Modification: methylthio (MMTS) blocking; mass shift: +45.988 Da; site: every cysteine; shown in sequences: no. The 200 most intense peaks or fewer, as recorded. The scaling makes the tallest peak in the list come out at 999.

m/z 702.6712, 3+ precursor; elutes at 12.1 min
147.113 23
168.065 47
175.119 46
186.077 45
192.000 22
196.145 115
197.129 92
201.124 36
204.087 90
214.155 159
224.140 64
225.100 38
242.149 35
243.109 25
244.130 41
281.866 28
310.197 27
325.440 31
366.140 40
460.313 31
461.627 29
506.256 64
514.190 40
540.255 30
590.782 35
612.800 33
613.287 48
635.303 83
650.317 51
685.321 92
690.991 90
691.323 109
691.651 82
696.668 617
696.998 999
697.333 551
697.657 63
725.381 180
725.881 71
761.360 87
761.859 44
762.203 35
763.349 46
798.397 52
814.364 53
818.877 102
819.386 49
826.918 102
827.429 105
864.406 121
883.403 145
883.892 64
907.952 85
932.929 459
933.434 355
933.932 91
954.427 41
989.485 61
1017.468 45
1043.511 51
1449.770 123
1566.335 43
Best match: QIVEDRKEEDTQEETTR (almost certain, 99%)
Mods: none | Molecular formula: C84H140N26O37 | Calculated mass: 2104.9873 Da | Bond coverage: 10 of 16 | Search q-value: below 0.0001 | Source protein: Myb-like protein X isoform X1 (LOC103507090, A0A3Q0ITZ7) | Organism: Diaphorina citri | Observed mass: 2104.992 Da | Order taken from the database: R6-D10, E14-T16
Fragment matches:
175.119  y_1
214.155  a_2
224.140  b_2-H2O
242.149  b_2
506.256  y_4
612.800  b_10-H2O^2
613.287  b_10-NH3^2
635.303  y_5
696.668  parent-H2O^3
696.998  parent-NH3^3
697.333  parent-NH3^3 13C
761.360  y_12^2
761.859  y_12^2 13C
763.349  y_6
818.877  y_13^2
864.406  y_7
883.403  y_14^2
932.929  y_15^2
933.434  y_15^2 13C
933.932  y_15^2 13C2
989.485  y_16^2

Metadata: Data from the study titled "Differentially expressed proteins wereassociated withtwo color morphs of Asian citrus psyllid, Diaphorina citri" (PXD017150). Sample source (organism): Diaphorina citri. The peptides result from digestion with trypsin. Instrument for these spectra: Q Exactive.